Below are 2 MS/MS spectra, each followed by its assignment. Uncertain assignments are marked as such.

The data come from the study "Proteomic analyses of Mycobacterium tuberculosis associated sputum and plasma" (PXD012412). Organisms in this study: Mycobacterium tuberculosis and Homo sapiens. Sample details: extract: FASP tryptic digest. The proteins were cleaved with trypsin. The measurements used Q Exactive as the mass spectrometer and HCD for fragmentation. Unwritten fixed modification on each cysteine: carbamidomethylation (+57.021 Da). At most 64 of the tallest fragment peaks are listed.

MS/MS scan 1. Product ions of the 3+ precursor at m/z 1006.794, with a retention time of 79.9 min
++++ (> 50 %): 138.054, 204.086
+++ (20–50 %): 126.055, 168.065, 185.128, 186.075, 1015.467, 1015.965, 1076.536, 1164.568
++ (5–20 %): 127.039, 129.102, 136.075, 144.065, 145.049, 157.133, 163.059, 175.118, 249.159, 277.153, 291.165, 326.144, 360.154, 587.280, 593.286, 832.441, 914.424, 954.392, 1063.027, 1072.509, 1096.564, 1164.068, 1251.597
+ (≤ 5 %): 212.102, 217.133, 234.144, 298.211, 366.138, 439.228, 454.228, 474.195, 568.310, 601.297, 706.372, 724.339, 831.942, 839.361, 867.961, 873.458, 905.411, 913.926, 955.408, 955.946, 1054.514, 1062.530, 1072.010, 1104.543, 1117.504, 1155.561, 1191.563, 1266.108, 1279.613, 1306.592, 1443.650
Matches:
#1 ALLPFDNLHDDPCLLTN[Glycan:HexNAc2Hex3]R via the M+2 peak: strong
Backbone bonds with an ion: 4 of 17
Marked peaks: 138.054 (HexNAc fragment oxonium); 144.065 (HexNAc fragment oxonium); 157.133 (a2); 168.065 (HexNAc-2H2O oxonium); 175.118 (y1); 185.128 (b2); 186.075 (HexNAc-H2O oxonium); 204.086 (HexNAc oxonium); 298.211 (b3); 360.154 (PFD internal); 366.138 (HexHexNAc oxonium); 474.195 (PFDN internal); 587.280 (PFDNL internal); 724.339 (PFDNLH internal); 873.458 (y7); 905.411 (y15-NH3(2+)); 913.926 (y15(2+)); 914.424 (y15(2+) iso1); 1062.530 (Y0(2+)); 1063.027 (Y0(2+) iso1); 1164.068 (Y1(2+)); 1164.568 (Y1(2+) iso1); 1251.597 (b11)

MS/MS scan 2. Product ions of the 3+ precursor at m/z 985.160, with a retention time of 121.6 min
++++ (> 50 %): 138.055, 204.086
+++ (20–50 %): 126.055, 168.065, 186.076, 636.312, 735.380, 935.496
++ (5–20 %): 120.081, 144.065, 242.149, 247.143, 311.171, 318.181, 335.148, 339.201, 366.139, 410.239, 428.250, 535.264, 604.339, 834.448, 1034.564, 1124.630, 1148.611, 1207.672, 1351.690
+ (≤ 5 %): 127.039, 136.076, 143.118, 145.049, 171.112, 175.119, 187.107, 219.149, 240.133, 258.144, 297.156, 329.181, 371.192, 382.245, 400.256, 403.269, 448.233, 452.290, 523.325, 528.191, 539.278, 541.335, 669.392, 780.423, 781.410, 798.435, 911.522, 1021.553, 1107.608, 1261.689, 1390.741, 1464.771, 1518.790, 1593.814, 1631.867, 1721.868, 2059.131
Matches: unassigned